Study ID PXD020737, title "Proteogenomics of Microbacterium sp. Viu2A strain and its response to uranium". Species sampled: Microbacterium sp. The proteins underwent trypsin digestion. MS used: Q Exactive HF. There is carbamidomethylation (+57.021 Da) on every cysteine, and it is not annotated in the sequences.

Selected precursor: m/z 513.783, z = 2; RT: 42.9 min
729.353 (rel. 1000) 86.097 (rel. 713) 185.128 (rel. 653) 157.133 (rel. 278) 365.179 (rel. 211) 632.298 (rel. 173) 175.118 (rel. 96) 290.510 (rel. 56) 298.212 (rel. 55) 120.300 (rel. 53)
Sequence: LALPAEQER - 99%
Mods: none
Formula: C44H75N13O15
Calculated monoisotopic mass: 1025.5506 Da
Share of listed intensity explained: 97%
Cleavages seen: 4 of 8
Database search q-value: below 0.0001
Neutral mass: 1025.551 Da
Stretches of unproven order: L1-A2, A5-E8
What each peak is: 729.353 (y6), 86.097 (immonium L/I), 185.128 (b2), 157.133 (a2), 365.179 (y6++), 632.298 (y5), 175.118 (y1), 298.212 (b3)